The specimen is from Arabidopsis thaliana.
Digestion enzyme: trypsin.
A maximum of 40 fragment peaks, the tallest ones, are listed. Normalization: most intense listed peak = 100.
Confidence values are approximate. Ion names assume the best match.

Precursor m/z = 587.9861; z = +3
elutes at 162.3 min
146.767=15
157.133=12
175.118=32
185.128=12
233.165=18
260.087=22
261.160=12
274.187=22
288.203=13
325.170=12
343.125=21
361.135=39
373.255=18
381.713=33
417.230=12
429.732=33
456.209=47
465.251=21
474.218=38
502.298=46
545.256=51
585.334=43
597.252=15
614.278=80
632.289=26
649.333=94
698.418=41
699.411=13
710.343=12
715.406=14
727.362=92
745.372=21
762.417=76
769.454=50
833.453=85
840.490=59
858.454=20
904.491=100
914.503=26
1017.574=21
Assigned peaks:
175.118 → y1
274.187 → y2
373.255 → y3
502.298 → y4
649.333 → y5
325.170 → y5++
762.417 → y6
381.713 → y6++
833.453 → y7
417.230 → y7++
904.491 → y8
1017.574 → y9
260.087 → b2
361.135 → b3
474.218 → b4
545.256 → b5
632.289 → b6
745.372 → b7
858.454 → b8
585.334 → y5-CH4SO
698.418 → y6-CH4SO
769.454 → y7-CH4SO
840.490 → y8-CH4SO
343.125 → b3-H2O
456.209 → b4-H2O
614.278 → b6-H2O
727.362 → b7-H2O
157.133 → IA-CO internal
185.128 → IA internal
Matches:
1. [+57.0215]-SDTIASLLAALM[+15.9949]EVVR: 0.55
2. SD[+57.0215]TIASLLAALM[+15.9949]EVVR: 0.15
3. something unlisted: 0.30
Observed mass: 1760.936 Da